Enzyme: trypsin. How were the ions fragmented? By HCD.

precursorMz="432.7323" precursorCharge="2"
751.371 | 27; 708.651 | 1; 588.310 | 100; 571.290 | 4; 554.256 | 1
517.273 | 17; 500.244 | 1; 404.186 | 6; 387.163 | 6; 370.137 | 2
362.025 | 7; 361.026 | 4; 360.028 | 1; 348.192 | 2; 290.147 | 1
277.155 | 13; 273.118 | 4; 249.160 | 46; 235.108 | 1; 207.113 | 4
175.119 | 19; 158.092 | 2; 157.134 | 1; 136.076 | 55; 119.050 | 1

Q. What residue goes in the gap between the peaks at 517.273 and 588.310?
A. The spacing of 71.037 matches alanine (A), whose residue mass is 71.037.

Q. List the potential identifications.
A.
1) LYALNDR (0.99)

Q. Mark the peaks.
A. 136.08 is imm. Y, 158.09 is y1-NH3, 175.12 is y1, 207.11 is int. YA-CO, 235.11 is int. YA, 249.16 is a2, 273.12 is y2-NH3, 277.16 is b2, 290.15 is y2, 348.19 is b3, 387.16 is y3-NH3, 404.19 is y3, 500.24 is y4-NH3, 517.27 is y4, 588.31 is y5, 751.37 is y6

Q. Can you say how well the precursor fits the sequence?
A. Since the calculated m/z is 432.7323, the error works out to -0.1 ppm.

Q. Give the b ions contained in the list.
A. b2 and b3.

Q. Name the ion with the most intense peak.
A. The ion observed at m/z 588.310 is y5. It represents the last 5 residues (ALNDR), charge 1+.